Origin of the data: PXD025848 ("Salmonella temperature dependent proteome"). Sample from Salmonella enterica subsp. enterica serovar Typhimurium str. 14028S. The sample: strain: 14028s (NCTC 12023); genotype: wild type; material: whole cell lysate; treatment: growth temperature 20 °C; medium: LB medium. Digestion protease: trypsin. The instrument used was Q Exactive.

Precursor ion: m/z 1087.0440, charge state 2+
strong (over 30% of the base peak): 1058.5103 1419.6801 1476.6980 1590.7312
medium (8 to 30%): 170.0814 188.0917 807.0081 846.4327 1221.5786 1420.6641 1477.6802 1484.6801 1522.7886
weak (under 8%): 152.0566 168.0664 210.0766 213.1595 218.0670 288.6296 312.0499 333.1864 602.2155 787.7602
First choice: LVLEGANGPTYPDADDVLASR
Assignment confidence: very likely
PTMs: none | Chemical formula: C94H149N25O34 | Error: +1.6 ppm | Explained intensity: 63% | Backbone bonds with an ion: 8 of 20 | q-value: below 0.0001 | Precursor neutral mass: 2172.073 Da | Order taken from the database: L1-V2, L3-A6, P9-T10, P12-D13, A14-L18, A19-R21
Peak labels: 333.1864 = y3 +ASR, 846.4327 = y8, 1058.5103 = y10 +PD, 1221.5786 = y11 +Y, 1419.6801 = y13 +PT, 1476.6980 = y14 +G, 1590.7312 = y15 +N, 213.1595 = b2 +LV